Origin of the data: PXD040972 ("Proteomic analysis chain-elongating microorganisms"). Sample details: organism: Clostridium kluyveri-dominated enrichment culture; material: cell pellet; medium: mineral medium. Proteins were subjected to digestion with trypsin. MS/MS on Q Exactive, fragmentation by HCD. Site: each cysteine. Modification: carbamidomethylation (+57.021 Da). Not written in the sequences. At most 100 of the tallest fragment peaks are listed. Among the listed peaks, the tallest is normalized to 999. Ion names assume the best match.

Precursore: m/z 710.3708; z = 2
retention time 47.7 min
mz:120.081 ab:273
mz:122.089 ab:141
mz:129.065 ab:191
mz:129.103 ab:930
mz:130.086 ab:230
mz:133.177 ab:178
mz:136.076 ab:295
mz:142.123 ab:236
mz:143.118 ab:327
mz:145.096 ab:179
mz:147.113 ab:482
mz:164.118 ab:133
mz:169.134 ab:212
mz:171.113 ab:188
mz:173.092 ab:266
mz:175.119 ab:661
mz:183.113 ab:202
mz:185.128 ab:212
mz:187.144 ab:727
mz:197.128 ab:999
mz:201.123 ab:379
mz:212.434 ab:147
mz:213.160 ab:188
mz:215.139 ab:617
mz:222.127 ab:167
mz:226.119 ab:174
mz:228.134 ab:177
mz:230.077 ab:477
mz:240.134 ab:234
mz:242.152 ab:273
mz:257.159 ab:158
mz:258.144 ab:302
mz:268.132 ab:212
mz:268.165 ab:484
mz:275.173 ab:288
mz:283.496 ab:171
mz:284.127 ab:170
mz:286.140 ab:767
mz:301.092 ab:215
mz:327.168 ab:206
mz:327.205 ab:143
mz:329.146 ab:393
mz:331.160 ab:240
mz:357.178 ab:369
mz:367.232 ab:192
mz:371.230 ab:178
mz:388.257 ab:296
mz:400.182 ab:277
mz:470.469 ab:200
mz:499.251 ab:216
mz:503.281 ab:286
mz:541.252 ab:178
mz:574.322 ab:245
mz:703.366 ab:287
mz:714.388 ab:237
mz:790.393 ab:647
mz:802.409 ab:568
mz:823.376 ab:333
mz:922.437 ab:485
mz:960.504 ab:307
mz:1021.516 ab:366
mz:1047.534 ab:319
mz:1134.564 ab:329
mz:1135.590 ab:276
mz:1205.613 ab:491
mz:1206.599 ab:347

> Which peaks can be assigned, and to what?
147.113 → y(1)
275.173 → y(2)
388.257 → y(3)
503.281 → y(4)
574.322 → y(5)
703.366 → y(6)
790.393 → y(7)
960.504 → y(9)
1047.534 → y(10)
1134.564 → y(11)
1205.613 → y(12)
215.139 → b(2)
129.103 → y(1)-H2O
130.086 → y(1)-NH3
257.159 → y(2)-H2O
258.144 → y(2)-NH3
371.230 → y(3)-NH3
197.128 → b(2)-H2O
268.165 → b(3)-H2O
499.251 → b(6)-H2O
187.144 → a(2)
357.178 → DIQ internal

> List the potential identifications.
{"ITASSGLSEADIQK": "very strong, 99%"}

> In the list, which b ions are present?
b2.

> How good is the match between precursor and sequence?
Computed m/z 710.3699, giving +1.2 ppm error.

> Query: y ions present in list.
y1, y2, y3, y4, y5, y6, y7, y9, y10, y11 and y12.